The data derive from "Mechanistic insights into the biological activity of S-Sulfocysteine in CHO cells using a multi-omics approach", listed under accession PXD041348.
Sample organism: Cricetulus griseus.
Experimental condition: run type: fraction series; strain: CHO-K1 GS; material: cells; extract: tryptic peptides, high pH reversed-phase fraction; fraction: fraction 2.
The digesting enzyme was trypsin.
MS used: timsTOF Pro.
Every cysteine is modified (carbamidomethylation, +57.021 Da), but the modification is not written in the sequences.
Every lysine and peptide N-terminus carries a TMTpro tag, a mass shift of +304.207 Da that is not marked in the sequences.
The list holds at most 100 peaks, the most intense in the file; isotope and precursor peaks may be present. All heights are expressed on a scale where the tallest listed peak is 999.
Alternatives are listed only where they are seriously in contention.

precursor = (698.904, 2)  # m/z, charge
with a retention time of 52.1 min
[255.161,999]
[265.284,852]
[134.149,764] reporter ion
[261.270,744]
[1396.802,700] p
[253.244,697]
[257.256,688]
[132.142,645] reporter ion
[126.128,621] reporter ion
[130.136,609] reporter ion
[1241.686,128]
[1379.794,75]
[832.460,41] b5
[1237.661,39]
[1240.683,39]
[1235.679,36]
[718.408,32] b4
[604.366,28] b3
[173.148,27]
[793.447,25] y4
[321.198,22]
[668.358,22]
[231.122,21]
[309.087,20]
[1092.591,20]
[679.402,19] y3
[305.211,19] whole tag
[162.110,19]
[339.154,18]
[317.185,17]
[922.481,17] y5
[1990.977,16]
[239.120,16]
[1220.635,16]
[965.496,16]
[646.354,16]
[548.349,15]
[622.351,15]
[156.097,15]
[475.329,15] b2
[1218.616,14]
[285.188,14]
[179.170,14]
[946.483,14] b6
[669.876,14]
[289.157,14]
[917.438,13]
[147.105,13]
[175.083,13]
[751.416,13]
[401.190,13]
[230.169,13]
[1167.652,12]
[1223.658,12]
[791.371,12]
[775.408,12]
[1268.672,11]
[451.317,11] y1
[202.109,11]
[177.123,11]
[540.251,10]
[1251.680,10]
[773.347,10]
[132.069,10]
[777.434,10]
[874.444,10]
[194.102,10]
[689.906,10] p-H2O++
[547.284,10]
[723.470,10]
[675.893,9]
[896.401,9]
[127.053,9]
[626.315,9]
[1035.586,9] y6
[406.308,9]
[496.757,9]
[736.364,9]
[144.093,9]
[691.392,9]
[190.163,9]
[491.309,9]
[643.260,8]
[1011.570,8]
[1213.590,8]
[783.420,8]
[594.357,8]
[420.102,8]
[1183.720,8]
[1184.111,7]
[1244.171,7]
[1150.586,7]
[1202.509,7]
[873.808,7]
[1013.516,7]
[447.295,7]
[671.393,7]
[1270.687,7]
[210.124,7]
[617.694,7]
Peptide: GLENNNK
Est. probability: 55%
Competing matches: another sequence or form, 45%
Precursor neutral mass: 1395.793 Da